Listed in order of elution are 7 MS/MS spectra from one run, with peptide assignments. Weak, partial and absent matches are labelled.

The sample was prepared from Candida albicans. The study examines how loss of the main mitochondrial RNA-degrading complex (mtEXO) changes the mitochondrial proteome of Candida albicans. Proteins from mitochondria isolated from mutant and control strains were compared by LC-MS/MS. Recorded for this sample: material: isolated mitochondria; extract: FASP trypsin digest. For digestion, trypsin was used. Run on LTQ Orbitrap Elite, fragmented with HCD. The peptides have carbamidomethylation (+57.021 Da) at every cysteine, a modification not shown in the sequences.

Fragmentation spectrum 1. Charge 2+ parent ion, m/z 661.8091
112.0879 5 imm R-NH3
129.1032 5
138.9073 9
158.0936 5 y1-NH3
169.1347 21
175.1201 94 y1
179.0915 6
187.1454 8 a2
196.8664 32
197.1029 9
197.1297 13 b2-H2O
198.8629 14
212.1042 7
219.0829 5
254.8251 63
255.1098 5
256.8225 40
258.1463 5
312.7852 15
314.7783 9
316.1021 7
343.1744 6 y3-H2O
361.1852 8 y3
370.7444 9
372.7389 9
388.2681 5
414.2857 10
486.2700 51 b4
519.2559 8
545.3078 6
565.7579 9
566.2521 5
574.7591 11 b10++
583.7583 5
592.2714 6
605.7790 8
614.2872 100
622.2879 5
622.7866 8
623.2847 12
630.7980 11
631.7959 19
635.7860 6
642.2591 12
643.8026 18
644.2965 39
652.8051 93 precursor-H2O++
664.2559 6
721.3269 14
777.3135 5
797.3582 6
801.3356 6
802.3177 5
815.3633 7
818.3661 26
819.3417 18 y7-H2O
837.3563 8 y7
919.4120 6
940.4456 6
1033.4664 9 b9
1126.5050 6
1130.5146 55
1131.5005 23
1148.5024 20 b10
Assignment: TLRDPQNDADR with a sodium ion in place of a proton (+21.982 Da); the site is not settled (confidence 30%)

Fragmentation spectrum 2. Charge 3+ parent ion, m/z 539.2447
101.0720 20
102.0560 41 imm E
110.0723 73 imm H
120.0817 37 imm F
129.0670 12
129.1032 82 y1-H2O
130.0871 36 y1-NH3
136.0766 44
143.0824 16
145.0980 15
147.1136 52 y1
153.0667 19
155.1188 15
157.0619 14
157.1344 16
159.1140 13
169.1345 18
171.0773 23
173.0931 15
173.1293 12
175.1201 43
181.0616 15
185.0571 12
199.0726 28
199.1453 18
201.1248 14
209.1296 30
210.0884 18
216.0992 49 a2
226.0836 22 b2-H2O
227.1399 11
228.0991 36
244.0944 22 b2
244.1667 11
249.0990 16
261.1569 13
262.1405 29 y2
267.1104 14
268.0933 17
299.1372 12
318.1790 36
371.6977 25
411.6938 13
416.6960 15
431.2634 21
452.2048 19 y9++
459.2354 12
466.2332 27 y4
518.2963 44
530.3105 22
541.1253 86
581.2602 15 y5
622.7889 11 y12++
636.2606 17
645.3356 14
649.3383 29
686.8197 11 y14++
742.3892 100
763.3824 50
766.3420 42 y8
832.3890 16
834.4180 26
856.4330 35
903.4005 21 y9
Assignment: NEGANNLHGGAN(deam)GFDK (confidence 98%)
Modifications: deamidation on N12
Calculated monoisotopic mass: 1614.7023 Da
Cleavages seen: 8 of 15
From protein: Bifunctional protein GAL10 (GAL10, A0A1D8PCN0)
Organism: Candida albicans

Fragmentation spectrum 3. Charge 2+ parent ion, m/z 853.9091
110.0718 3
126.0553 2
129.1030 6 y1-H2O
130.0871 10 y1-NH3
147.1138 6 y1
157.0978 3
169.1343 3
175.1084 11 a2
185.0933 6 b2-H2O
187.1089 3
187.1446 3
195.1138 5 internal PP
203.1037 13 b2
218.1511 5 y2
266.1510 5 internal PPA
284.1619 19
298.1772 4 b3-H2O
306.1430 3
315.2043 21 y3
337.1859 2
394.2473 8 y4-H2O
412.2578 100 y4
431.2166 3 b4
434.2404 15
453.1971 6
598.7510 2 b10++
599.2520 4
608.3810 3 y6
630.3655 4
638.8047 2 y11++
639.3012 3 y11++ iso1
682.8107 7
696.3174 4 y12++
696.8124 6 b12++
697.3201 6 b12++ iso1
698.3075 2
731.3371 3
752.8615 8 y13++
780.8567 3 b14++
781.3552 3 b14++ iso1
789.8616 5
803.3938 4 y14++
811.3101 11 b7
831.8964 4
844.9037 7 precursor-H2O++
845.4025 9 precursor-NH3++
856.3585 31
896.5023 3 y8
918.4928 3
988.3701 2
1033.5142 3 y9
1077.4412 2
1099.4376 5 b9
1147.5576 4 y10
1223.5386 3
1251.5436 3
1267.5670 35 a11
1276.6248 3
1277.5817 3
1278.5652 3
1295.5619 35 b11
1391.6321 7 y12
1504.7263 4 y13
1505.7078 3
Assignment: TTLDENDCKPVPPAK and a sodium ion in place of a proton (+21.982 Da), position not fixed by the fragments (confidence 90%)
From protein: Succinate dehydrogenase [ubiquinone] flavoprotein subunit, mitochondrial (SDH12, Q5A1E8)
Organism: Candida albicans

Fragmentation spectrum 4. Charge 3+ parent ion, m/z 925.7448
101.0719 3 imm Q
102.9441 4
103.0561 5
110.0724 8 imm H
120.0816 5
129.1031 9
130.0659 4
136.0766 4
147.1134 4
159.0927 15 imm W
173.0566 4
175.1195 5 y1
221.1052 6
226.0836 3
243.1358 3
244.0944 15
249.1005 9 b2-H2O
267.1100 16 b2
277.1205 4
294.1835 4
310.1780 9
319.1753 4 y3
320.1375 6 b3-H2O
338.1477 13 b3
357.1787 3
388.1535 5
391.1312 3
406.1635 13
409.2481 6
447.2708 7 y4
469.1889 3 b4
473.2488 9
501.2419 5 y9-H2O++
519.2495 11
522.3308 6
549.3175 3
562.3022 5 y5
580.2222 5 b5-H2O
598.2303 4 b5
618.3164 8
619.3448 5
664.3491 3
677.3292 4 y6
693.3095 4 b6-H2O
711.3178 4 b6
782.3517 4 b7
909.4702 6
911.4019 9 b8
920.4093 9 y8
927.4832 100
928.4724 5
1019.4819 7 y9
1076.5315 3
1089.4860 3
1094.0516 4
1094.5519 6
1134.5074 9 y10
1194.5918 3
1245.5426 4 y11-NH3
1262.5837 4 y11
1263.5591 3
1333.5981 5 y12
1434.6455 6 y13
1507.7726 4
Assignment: EHAMELAEWNETAQDVNEDDKGSR with an M+1 precursor (confidence 90%) or EHAMELAEWN(deam)ETAQDVNEDDKGSR (confidence 10%)
The extra dalton could be deamidation or an isotope peak.
Modifications: none
Calculated monoisotopic mass: 2773.1886 Da
Cleavages seen: 18 of 23
From protein: Phosphatidyl synthase (SRG1, A0A1D8PNE5)
Organism: Candida albicans

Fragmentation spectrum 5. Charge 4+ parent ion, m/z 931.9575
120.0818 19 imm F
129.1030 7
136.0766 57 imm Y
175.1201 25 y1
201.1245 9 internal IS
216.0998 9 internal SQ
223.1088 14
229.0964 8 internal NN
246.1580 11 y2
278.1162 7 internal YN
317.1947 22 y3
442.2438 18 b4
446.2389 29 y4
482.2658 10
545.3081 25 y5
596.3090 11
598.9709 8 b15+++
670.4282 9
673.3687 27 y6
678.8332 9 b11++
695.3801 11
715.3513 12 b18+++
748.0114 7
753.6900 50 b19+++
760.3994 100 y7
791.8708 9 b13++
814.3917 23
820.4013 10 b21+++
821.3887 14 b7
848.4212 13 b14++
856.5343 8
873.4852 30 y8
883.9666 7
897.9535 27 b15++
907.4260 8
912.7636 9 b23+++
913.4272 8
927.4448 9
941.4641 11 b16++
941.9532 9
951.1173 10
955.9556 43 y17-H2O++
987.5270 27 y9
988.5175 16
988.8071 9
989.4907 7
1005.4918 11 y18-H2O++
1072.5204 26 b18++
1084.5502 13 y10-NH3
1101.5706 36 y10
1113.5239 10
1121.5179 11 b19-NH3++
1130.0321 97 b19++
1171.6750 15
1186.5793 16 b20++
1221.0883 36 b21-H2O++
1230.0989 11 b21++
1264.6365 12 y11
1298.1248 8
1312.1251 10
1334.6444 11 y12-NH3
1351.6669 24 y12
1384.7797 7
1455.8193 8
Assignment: GRLDSYENHQRPELVSFDDISYNNLSQVEAAR with an M+2 precursor (confidence 99%)
Modifications: none
Calculated monoisotopic mass: 3721.7721 Da
Cleavages seen: 21 of 31
From protein: Uncharacterized protein (CAALFM_CR01300WA, A0A1D8PRX9)
Organism: Candida albicans

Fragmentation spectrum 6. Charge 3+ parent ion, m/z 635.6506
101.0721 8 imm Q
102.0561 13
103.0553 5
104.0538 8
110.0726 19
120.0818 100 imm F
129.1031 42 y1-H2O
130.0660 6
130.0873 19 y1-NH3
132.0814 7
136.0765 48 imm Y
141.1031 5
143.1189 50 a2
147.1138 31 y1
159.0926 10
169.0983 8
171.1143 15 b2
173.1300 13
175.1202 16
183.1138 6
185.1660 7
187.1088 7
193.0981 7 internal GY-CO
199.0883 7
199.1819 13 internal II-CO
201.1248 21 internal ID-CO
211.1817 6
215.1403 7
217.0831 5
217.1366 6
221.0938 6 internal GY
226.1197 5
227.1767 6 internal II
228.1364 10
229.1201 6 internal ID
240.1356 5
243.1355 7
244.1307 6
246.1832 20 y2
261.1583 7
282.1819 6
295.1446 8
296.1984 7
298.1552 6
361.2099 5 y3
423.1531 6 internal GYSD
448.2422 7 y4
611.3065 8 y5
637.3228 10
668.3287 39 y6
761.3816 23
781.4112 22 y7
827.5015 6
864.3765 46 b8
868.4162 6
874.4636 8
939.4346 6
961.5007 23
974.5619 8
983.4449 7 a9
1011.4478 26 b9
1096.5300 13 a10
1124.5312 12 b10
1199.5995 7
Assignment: GIDEQLADFIIGYSDVK + a sodium ion in place of a proton (+21.982 Da) (site open) (confidence 90%)
From protein: Mam33p (MAM33, A0A1D8PRG4)
Organism: Candida albicans

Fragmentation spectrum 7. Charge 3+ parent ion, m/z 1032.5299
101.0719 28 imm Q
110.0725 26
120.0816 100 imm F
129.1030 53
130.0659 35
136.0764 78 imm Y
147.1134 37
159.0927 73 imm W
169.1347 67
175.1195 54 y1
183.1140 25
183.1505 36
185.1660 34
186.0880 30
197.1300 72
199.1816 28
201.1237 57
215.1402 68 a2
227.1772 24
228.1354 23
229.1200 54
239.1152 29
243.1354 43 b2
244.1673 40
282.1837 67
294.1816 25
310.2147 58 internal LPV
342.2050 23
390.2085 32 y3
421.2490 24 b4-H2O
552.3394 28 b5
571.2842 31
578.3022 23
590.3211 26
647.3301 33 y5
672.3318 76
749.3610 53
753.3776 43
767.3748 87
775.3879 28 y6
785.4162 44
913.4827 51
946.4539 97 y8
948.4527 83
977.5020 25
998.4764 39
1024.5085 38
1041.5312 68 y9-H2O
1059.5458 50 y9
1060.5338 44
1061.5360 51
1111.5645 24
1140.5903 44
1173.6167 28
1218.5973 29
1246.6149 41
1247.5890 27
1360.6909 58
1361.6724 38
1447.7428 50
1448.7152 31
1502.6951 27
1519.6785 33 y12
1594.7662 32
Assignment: ELPVLIYAGDKDFICNWLGNQAWTNR with an M+2 precursor (confidence 90%)
Modifications: only the fixed ones
Calculated monoisotopic mass: 3092.5178 Da
Cleavages seen: 9 of 25